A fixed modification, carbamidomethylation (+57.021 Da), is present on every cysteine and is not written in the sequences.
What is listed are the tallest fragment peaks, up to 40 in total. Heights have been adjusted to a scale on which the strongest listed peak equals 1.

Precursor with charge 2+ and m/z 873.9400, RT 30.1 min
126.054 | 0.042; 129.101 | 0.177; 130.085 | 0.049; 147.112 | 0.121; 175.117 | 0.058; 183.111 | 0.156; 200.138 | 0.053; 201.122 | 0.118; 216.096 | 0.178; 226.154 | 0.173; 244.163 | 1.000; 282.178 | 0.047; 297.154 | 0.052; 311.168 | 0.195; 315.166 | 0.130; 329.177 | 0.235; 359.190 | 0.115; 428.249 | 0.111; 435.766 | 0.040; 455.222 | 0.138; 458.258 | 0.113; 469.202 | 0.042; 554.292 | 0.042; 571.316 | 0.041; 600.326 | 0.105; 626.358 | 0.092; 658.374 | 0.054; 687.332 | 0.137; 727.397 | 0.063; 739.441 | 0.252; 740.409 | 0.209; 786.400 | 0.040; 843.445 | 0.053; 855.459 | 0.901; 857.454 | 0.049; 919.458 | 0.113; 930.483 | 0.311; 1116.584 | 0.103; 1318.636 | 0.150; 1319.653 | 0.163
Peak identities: 147.112 y1, 244.163 y2, 359.190 y3, 458.258 y4, 658.374 y6, 843.445 y8, 930.483 y9, 1116.584 y11, 1318.636 y13, 201.122 b2, 329.177 b3, 428.249 b4, 129.101 y1-H2O, 130.085 y1-NH3, 226.154 y2-H2O, 183.111 b2-H2O, 311.168 b3-H2O, 216.096 internal SQ, 297.154 internal SQV-H2O, 315.166 internal SQV
Peptide: LSQVSDSVSGQTVVDPK at M+1 (0.90)
Elemental formula: C73H124N20O29
Protein's organism: Homo sapiens
Precursor neutral mass: 1745.865 Da (M+1 peak)

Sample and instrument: Source organism: Homo sapiens. Proteins were digested with trypsin. Peptides were fragmented with HCD.